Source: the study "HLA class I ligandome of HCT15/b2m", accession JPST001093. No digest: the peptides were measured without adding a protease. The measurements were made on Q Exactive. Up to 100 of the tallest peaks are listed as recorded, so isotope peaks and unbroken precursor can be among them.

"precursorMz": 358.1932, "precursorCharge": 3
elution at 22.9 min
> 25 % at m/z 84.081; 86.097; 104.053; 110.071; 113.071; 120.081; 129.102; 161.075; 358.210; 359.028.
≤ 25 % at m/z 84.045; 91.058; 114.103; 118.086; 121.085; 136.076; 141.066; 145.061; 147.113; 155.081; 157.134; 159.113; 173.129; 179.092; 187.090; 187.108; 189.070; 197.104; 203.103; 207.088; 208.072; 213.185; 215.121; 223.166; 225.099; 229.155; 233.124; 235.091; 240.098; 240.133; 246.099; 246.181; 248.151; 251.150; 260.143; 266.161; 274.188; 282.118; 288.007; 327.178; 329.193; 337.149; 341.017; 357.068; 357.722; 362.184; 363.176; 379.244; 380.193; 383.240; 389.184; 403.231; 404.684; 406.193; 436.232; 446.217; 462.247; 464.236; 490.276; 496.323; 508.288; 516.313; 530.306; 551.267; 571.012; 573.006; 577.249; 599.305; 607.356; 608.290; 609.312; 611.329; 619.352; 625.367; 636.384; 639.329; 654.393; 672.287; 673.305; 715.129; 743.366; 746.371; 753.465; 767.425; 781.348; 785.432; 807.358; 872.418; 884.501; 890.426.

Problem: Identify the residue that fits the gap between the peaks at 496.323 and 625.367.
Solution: Observed difference: 129.044. Matching residue: glutamate (E). Residue mass: 129.043.

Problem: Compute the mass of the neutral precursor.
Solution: Subtract 1.00728 from the m/z and multiply the result by 3: 1071.558 Da.

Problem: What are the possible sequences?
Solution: GMMKELHKV, 99%

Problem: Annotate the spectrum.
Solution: immonium H (110.071) | immonium L/I (86.097) | immonium M (104.053) | immonium K-NH3 (84.081) | a2 (161.075) | y6 (753.465) | y7 (884.501) | int. KELH (508.288) | y2 (246.181) | int. ELH (380.193) | y3 (383.240) | y5 (625.367) | y2-NH3 (229.155) | y4 (496.323) | b2 (189.070) | y1 (118.086) | immonium E-H2O (84.045) | y5-H2O (607.356) | int. MKE (389.184) | b5 (577.249) | int. ELH-H2O (362.184) | b6-NH3 (673.305) | int. LHK (379.244)

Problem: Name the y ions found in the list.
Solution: y1, y2, y3, y4, y5, y6 and y7.

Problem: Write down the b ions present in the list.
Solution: b2 and b5.

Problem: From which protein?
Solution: Probable E3 ubiquitin-protein ligase HERC6 (HERC6, Q8IVU3), residues 564 to 572.